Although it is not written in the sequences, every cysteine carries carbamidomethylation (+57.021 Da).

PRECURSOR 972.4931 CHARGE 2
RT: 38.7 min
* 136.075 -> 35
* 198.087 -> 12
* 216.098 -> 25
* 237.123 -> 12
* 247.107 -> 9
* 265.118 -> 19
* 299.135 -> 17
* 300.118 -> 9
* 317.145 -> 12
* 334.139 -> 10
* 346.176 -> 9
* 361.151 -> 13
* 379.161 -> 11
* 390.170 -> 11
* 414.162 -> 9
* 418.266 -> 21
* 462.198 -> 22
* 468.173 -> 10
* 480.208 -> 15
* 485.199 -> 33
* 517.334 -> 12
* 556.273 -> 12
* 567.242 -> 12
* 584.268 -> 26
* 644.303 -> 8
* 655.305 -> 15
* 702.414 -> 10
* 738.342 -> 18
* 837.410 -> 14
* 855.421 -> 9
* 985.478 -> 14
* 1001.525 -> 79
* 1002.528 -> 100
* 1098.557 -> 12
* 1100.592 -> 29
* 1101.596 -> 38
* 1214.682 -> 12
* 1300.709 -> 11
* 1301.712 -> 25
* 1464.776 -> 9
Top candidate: YTNTYSIVPSDNAVATVK via the M+1 peak - high, 90%
PTMs: none; Calculated monoisotopic mass: 1941.9684 Da; Bond coverage: 9 of 17; Observed mass: 1942.972 Da (M+1 peak); Residues whose order the peaks leave open: Y1-T2, S6-I7, P9-D11, N12-A13, A15-K18
Labelled peaks:
* 136.075 -> 35 "imm. Y"
* 198.087 -> 12 "?"
* 216.098 -> 25 "?"
* 237.123 -> 12 "a2+"
* 247.107 -> 9 "b2-H2O+"
* 265.118 -> 19 "b2+"
* 299.135 -> 17 "TNT-H2O internal"
* 300.118 -> 9 "PSD internal"
* 317.145 -> 12 "TNT internal"
* 334.139 -> 10 "?"
* 346.176 -> 9 "?"
* 361.151 -> 13 "b3-H2O+"
* 379.161 -> 11 "b3+"
* 390.170 -> 11 "?"
* 414.162 -> 9 "PSDN internal"
* 418.266 -> 21 "y4+"
* 462.198 -> 22 "b4-H2O+"
* 468.173 -> 10 "?"
* 480.208 -> 15 "b4+"
* 485.199 -> 33 "PSDNA internal"
* 517.334 -> 12 "y5+"
* 556.273 -> 12 "?"
* 567.242 -> 12 "?"
* 584.268 -> 26 "PSDNAV internal"
* 644.303 -> 8 "?"
* 655.305 -> 15 "?"
* 702.414 -> 10 "y7+"
* 738.342 -> 18 "?"
* 837.410 -> 14 "?"
* 855.421 -> 9 "?"
* 985.478 -> 14 "?"
* 1001.525 -> 79 "y10+"
* 1002.528 -> 100 "y10+ isotope"
* 1098.557 -> 12 "?"
* 1100.592 -> 29 "y11+"
* 1101.596 -> 38 "y11+ isotope"
* 1214.682 -> 12 "?"
* 1300.709 -> 11 "y13+"
* 1301.712 -> 25 "y13+ isotope"
* 1464.776 -> 9 "?"

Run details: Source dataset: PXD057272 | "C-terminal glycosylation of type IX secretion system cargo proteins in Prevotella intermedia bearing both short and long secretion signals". The sample comes from Prevotella intermedia ATCC 25611 = DSM 20706. Recorded for this sample: strain: ATCC 25611; medium: brain-heart infusion and tryptic soy broth with hemin, vitamin K and cysteine; time: 24 h growth. Digestion: trypsin. Instrument of acquisition: Orbitrap Fusion Lumos.